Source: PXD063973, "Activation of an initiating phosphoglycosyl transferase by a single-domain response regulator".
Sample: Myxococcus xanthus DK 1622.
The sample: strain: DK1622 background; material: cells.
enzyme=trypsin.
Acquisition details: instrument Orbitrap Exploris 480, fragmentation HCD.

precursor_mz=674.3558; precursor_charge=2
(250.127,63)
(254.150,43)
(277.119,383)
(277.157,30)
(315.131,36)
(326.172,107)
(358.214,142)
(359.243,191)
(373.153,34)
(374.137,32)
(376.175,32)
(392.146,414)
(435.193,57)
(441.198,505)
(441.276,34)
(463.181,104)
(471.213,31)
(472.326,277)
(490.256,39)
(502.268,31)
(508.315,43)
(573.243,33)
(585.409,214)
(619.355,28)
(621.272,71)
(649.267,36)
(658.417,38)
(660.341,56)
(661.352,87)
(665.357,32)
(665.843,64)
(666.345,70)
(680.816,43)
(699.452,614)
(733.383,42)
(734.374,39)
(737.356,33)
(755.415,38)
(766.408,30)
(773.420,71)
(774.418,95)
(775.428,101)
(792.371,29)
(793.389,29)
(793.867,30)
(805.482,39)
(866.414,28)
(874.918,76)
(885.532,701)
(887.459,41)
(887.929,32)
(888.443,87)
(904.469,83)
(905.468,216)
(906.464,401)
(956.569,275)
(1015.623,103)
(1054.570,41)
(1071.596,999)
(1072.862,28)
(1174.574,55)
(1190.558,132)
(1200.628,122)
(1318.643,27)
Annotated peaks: 359.243 = y3 +IAR, 472.326 = y4 +L, 585.409 = y5 +L, 699.452 = y6 +N, 885.532 = y7 +W, 956.569 = y8 +A, 1071.596 = y9 +D, 1200.628 = y10 +E, 277.119 = b2 +FE, 392.146 = b3 +D, 463.181 = b4 +A, 649.267 = b5 +W, 1054.570 = y9-NH3, 374.137 = b3-H2O, 621.272 = a5, 665.357 = prec-H2O 2+, 665.843 = prec-NH3 2+, 373.153 = internal DAW, 666.345 = prec-NH3 2+ iso1
Proposed peptides:
1. FEDAWNLLIAR	firm
Modified residues: none | Theoretical neutral mass: 1346.6983 Da | Bonds covered: 8 of 10 | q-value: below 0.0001 | Protein match: Non-ribosomal peptide synthase/polyketide synthase (MXAN_4299, Q1D4E9) | Position in protein: 116-126 | Precursor neutral mass: 1346.697 Da | Order not shown by the fragments: I9-R11